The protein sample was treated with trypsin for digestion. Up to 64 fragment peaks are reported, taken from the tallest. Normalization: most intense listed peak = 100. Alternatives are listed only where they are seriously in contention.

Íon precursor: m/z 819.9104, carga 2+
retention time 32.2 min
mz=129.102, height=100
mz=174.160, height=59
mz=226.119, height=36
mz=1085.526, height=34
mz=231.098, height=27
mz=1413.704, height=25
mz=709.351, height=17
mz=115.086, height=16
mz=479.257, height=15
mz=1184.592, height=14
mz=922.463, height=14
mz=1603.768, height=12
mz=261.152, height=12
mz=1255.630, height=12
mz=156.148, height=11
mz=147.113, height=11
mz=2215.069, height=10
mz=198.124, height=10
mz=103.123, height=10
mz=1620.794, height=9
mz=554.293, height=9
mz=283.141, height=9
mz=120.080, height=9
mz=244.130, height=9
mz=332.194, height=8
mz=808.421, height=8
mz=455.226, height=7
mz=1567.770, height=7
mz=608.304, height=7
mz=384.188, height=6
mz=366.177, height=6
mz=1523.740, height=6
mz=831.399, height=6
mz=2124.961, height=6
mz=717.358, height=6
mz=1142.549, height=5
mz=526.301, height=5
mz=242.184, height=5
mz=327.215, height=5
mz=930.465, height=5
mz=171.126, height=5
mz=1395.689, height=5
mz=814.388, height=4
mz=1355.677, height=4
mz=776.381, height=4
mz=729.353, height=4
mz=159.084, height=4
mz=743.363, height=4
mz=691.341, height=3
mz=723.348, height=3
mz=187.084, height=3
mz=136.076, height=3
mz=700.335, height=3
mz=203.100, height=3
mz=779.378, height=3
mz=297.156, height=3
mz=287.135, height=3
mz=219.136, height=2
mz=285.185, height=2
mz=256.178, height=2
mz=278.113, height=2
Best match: PQGTAVYNVTEFANK
Estimated confidence: high
Alternatives: none
Calculated mass: 1637.8049 Da
Explained intensity: 69%
Bond coverage: 13 of 14
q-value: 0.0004
Precursor neutral mass: 1637.806 Da
Peak identities:
m/z 129.10: y1-H2O
m/z 226.12: b2
m/z 1085.53: y9
m/z 231.10: internal TE
m/z 1413.70: y13
m/z 709.35: y6
m/z 479.26: y4
m/z 1184.59: y10
m/z 922.46: y8
m/z 261.15: y2
m/z 1255.63: y11
m/z 147.11: y1
m/z 198.12: a2
m/z 554.29: b6
m/z 283.14: b3
m/z 120.08: imm F
m/z 244.13: y2-NH3
m/z 332.19: y3
m/z 808.42: y7
m/z 455.23: b5
m/z 608.30: y5
m/z 384.19: b4
m/z 366.18: b4-H2O
m/z 1523.74: y14-H2O
m/z 831.40: b8
m/z 717.36: b7
m/z 1142.55: b11-H2O
m/z 526.30: a6
m/z 930.47: b9
m/z 1395.69: y13-H2O
m/z 691.34: y6-H2O
m/z 136.08: imm Y
m/z 700.34: b7-NH3
m/z 287.14: internal QGT
m/z 278.11: internal YN